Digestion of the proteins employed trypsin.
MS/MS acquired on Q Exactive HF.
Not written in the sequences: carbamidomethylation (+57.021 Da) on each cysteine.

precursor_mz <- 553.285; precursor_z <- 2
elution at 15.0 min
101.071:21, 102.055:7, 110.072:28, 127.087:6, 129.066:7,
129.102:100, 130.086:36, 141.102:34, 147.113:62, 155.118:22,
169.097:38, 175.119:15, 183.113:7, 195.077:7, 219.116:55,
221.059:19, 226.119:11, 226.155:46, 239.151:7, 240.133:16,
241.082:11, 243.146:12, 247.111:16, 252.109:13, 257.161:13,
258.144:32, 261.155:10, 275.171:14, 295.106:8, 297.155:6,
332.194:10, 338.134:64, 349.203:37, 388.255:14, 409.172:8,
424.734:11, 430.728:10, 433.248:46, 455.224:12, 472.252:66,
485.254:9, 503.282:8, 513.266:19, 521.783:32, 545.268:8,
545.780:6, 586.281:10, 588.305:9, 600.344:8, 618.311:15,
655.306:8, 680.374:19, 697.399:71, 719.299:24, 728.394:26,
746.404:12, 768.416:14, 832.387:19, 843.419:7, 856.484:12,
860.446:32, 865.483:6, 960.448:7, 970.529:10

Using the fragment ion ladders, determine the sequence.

Given a precursor m/z of 553.285 and a charge of 2+, the neutral mass equals 1104.555 Da.

Beginning at water plus a proton (19.018), read the y ions from the C-terminus:
y1 147.113: +128.095 = K
y2 261.155: +114.042 = N
y4 472.252: +211.097 = perhaps N + P (order unknown)
y5 600.344: +128.092 = K
y6 697.399: +97.055 = P
y8 865.483: +168.084 = perhaps A + P (order unknown)
Between the last y ion and the whole peptide (MH+): 240.08 = a gap, left open

b series, read from the N-terminus, beginning at a proton (1.007):
b(n) 241.082: +240.075 = a gap, left open
b(n) 338.134: +97.052 = P
b(n) 409.172: +71.038 = A

What the steps support is [240.075]PAPK[211.097]NK; they leave the rest open.

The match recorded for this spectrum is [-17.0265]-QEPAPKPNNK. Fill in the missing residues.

- [-17.0265]-QE: calculated 240.075, observed 240.075
- PN: calculated 211.096, observed 211.097
The peptide's calculated mass is 1104.556 Da.

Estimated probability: 99%
Fragment matches:
- 101.07: immonium Q
- 102.06: immonium E
- 129.10: y1-H2O
- 130.09: y1-NH3
- 147.11: y1
- 241.08: b2
- 243.15: y2-H2O
- 261.16: y2
- 338.13: b3
- 349.20: y6^2+
- 409.17: b4
- 424.73: y8-NH3^2+
- 433.25: y8^2+
- 455.22: y4-NH3
- 472.25: y4
- 600.34: y5
- 680.37: y6-NH3
- 697.40: y6
- 865.48: y8